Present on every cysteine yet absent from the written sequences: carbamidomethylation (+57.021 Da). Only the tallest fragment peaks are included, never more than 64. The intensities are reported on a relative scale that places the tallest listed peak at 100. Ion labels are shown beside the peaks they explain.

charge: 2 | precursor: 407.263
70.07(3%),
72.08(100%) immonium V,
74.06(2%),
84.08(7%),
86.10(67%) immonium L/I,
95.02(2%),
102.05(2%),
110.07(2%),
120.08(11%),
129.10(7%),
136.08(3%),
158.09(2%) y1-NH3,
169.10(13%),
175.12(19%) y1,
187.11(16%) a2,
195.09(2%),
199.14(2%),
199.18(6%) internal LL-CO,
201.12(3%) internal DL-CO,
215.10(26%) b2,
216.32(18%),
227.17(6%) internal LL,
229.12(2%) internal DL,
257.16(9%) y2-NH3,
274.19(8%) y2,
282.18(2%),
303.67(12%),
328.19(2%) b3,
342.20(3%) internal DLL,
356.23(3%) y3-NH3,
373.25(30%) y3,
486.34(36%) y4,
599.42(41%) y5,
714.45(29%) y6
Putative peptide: VDLLVVR (99%)
Mods: none; Chemical formula: C37H68N10O10; Explained intensity: 82%; Organism: Streptococcus mutans; Residues whose order the peaks leave open: none

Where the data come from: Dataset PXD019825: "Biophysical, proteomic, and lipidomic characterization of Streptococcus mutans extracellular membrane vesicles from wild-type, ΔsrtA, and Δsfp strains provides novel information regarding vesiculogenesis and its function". The sample material stems from Streptococcus mutans serotype C. Recorded for this sample: material: cytoplasmic membrane; medium: Terleckyj defined medium; genotype: wild type. The protein sample was treated with trypsin for digestion. The mass spectrometer was Q Exactive HF.